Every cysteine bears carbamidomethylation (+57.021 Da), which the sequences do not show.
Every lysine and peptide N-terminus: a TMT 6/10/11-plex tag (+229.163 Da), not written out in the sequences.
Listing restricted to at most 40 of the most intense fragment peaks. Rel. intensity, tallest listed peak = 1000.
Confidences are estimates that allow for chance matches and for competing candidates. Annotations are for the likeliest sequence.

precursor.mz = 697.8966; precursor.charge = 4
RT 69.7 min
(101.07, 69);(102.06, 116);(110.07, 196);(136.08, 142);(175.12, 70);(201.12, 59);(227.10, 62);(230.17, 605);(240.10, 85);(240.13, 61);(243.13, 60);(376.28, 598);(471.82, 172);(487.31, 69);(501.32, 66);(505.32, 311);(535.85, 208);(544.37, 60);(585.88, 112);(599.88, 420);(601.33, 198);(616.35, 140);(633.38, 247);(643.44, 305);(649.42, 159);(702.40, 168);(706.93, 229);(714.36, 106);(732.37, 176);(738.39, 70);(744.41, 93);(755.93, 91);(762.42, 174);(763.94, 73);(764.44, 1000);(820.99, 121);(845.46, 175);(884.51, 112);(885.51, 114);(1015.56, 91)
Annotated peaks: 376.28 y1 | 505.32 y2 | 633.38 y3 | 762.42 y4 | 471.82 b4++ | 535.85 b5++ | 599.88 b6++ | 649.42 b7++ | 706.93 b8++ | 764.44 b9++ | 820.99 b10++ | 885.51 b11++ | 487.31 y2-H2O | 616.35 y3-NH3 | 744.41 y4-H2O | 755.93 b9-NH3++ | 201.12 int(SL) | 243.13 int(LE) | 101.07 Q immonium | 102.06 E immonium | 230.17 intact tag
Candidate peptides:
1. IKLEQQVDDLEGSLEQEK: 0.99
PTMs: only the fixed ones
Formula: C113[13C]12H209N26[15N]3O41
Theoretical neutral mass: 2787.5474 Da
Precursor error: +3.5 ppm
Share of listed intensity explained: 68%
Backbone bonds with an ion: 12 of 17
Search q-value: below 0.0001
Measured neutral mass: 2787.557 Da
Order taken from the database: I1-E4, G12-L14

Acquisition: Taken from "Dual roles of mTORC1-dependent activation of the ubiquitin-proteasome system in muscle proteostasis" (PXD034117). The sample material stems from Mus musculus. Experimental condition: material: skeletal muscle. Digestion of the proteins employed trypsin. MS/MS acquired on Q Exactive HF.